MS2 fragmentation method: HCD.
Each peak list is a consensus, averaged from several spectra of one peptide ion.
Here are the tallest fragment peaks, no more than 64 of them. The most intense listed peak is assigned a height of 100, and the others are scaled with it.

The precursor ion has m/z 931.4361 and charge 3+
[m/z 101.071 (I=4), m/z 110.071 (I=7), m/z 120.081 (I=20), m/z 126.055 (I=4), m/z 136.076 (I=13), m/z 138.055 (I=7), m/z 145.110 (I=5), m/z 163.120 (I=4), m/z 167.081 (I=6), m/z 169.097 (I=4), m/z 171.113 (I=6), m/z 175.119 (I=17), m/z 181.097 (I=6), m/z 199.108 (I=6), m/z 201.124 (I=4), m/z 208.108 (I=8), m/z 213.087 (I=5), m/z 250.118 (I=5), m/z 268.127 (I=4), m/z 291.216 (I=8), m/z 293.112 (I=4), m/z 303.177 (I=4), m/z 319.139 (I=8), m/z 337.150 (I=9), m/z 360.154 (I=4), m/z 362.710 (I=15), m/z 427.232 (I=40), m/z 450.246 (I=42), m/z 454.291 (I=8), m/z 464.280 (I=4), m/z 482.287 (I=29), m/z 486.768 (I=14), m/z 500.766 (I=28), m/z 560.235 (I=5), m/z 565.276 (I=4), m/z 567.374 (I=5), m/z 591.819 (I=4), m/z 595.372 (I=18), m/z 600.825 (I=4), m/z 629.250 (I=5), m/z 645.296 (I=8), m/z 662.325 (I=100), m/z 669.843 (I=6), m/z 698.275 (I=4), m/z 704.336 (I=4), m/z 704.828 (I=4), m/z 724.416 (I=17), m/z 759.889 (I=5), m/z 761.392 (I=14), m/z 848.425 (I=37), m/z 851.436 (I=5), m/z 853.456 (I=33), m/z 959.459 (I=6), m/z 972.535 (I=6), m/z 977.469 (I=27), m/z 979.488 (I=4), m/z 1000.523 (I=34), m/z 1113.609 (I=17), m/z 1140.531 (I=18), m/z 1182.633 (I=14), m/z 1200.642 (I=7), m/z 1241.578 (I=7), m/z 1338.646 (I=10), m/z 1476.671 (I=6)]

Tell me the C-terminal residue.
That is arginine (R).

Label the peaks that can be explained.
mz,ion
101.071,imm(Q)
110.071,imm(H)
120.081,imm(F)
136.076,imm(Y)
145.110,cleaved tag
171.113,int. PT-28
175.119,y1
181.097,int. PT-18
199.108,int. PT
201.124,int. IS
213.087,int. PD
293.112,int. YE
303.177,y2
360.154,int. PDF
362.710,b5(2+)
427.232,b6(2+)
450.246,y3
454.291,a3
464.280,b3-18
482.287,b3
500.766,b7(2+)
565.276,y4
567.374,a4
591.819,b9-18(2+)
595.372,b4
600.825,b9(2+)
645.296,y5-17
662.325,y5
704.336,y12-98(2+)
704.828,y12-98(2+) isotope
724.416,b5
761.392,y6
848.425,y7
853.456,b6
959.459,y8-18
972.535,a7
977.469,y8
1000.523,b7
1113.609,b8
1140.531,y9
1182.633,b9-18
1200.642,b9
1241.578,y10
1338.646,y11

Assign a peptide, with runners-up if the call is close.
[+144.1021]-LSHIEEFISSS[+79.9663]PTYESVPDFQR, highly likely; [+144.1021]-LSHIEEFISS[+79.9663]SPTYESVPDFQR, less likely

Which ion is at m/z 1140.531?
The identity of the m/z 1140.531 peak is y9: the last 9 residues (YESVPDFQR), charge 1+.